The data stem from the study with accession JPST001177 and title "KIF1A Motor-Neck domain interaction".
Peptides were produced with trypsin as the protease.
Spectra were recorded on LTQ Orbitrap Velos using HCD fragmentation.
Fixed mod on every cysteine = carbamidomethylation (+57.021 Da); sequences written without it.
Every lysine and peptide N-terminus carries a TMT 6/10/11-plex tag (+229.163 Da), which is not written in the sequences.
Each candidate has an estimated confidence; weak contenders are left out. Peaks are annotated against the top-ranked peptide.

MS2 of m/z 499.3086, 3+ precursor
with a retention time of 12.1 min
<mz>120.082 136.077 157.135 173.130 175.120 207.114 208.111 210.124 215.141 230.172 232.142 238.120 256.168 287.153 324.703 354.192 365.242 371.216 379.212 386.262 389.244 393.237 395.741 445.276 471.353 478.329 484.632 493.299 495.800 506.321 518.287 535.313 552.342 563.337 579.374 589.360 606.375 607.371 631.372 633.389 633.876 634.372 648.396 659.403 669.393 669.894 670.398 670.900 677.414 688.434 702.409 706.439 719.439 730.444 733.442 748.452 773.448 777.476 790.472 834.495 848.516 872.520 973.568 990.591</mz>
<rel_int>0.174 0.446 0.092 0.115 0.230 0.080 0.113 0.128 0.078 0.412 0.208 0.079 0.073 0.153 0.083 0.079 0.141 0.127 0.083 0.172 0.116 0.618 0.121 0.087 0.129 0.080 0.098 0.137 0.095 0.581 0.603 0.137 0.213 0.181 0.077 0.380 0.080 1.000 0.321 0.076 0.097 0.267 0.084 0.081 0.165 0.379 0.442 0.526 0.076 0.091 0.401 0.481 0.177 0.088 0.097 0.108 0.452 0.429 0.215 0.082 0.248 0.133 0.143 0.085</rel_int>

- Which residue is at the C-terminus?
  Arginine, i.e. R.

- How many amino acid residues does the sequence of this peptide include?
  Residue count: 11.

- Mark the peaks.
  175.12 → y1 +R
232.14 → y2 +G
535.31 → y4 +FR
648.40 → y5 +I
324.70 → y5++
719.44 → y6 +A
790.47 → y7 +A
395.74 → y7++
445.28 → y8++ +V
990.59 → y9 +T
495.80 → y9++
552.34 → y10++ +L
393.24 → b1 +Y
506.32 → b2 +L
607.37 → b3 +T
706.44 → b4 +V
777.48 → b5 +A
848.52 → b6 +A
371.22 → y3-NH3
518.29 → y4-NH3
631.37 → y5-NH3
702.41 → y6-NH3
773.45 → y7-NH3
872.52 → y8-NH3
973.57 → y9-NH3
589.36 → b3-H2O
688.43 → b4-H2O
365.24 → a1
478.33 → a2
579.37 → a3
493.30 → parent-H2O+++
748.45 → parent++
215.14 → internal LT
256.17 → internal AAI
120.08 → immonium F
136.08 → immonium Y
230.17 → intact tag

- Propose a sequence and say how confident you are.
  YLTVAAIFRGR
Confidence: 99%

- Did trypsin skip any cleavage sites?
  1 missed, following R9.

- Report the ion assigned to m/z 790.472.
  m/z 790.472 = y7; the last 7 residues (AAIFRGR), charge 1+.